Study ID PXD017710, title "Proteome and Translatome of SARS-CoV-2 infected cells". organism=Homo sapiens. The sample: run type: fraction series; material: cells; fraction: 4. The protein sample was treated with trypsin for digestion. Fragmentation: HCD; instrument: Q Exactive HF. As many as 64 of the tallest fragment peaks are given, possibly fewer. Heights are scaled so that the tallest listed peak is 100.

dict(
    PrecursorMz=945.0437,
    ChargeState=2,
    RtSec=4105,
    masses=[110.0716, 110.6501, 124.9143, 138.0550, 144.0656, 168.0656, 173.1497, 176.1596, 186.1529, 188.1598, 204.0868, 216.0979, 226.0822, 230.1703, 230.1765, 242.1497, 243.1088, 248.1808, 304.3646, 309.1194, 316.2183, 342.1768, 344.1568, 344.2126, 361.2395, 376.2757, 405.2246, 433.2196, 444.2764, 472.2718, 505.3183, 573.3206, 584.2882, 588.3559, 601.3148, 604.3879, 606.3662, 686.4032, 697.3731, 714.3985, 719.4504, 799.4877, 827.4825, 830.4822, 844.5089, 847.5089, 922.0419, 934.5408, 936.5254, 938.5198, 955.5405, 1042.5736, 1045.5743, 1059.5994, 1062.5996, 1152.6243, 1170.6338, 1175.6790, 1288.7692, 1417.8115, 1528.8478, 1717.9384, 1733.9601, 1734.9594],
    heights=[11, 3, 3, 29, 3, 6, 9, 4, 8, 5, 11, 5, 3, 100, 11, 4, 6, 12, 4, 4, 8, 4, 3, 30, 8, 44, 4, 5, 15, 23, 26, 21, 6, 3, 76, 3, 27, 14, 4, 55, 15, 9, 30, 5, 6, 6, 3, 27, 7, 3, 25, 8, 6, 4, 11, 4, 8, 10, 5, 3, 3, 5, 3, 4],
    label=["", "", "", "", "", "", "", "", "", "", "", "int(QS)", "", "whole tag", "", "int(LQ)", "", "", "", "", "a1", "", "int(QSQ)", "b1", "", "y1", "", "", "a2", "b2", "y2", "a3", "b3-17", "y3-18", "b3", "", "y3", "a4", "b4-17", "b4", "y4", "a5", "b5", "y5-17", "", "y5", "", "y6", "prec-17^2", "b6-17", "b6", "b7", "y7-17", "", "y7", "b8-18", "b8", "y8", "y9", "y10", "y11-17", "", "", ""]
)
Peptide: (+229.16)-NQELLQSQLTEK(+229.16), probability 99%
Mods: a TMT 6/10/11-plex tag on the N-terminus and a TMT 6/10/11-plex tag on K12 | Theoretical neutral mass: 1888.0671 Da | Precursor mass error: +3.0 ppm | Backbone bonds with an ion: 11 of 11 | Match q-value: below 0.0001 | Protein match: General vesicular transport factor p115 (USO1, O60763) | Protein positions: 745-756 | Neutral mass: 1888.073 Da | Order taken from the database: none